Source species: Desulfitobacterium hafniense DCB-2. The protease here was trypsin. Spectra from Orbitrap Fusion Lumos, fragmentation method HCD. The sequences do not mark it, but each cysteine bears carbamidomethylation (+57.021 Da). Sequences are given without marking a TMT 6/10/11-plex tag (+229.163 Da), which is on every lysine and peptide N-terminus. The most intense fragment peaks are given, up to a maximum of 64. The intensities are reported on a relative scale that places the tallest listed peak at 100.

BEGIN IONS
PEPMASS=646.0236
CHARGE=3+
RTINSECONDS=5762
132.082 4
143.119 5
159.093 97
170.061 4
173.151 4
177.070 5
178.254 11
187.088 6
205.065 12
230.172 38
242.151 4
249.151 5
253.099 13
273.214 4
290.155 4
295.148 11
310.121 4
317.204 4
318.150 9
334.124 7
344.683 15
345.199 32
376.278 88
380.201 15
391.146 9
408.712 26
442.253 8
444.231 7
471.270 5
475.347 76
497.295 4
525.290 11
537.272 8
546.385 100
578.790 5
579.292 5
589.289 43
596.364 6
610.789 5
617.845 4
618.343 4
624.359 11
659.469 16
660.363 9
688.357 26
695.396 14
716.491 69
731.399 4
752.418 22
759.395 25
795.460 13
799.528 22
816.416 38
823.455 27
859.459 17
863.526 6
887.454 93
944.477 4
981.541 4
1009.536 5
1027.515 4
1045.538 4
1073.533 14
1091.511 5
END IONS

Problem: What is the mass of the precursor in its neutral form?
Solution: Mass (neutral) 1935.049 Da, computed as (m/z − 1.00728) × 3.

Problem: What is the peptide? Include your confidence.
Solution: DPM[Oxidation]VAGAWM[Oxidation]GLAVK (prob. 0.99)

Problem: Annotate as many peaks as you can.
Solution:
| m/z | ion |
|---|---|
| 546.385 | y3 |
| 159.093 | immonium W |
| 887.454 | b7 |
| 376.278 | y1 |
| 475.347 | y2 |
| 716.491 | y5 |
| 589.289 | b3 |
| 816.416 | b6 |
| 230.172 | cleaved tag |
| 345.199 | b1 |
| 823.455 | b7-CH4SO |
| 688.357 | b4 |
| 759.395 | b5 |
| 799.528 | y6-CH4SO |
| 752.418 | b6-CH4SO |
| 859.459 | a7 |
| 659.469 | y4 |
| 695.396 | b5-CH4SO |
| 1073.533 | b8 |
| 205.065 | internal M[Oxidation]G |
| 624.359 | b4-CH4SO |
| 525.290 | b3-CH4SO |
| 660.363 | a4 |
| 391.146 | internal WM[Oxidation]G |
| 318.150 | internal M[Oxidation]VA |
| 442.253 | b2 |
| 334.124 | internal WM[Oxidation] |
| 863.526 | y6 |
| 177.070 | internal M[Oxidation]G-CO |
| 1009.536 | b8-CH4SO |
| 317.204 | a1 |
| 1045.538 | a8 |
| 242.151 | internal GLA |
| 731.399 | a5 |

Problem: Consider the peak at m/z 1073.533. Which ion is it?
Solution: m/z 1073.533 is identified as b8, representing the first 8 residues (DPMVAGAW), charge 1+.

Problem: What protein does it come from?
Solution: Uncharacterized protein (Dhaf_0247, B8G0P6), residues 290 to 303.

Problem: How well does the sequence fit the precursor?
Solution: Theory gives m/z 646.0194; the error is then +6.5 ppm.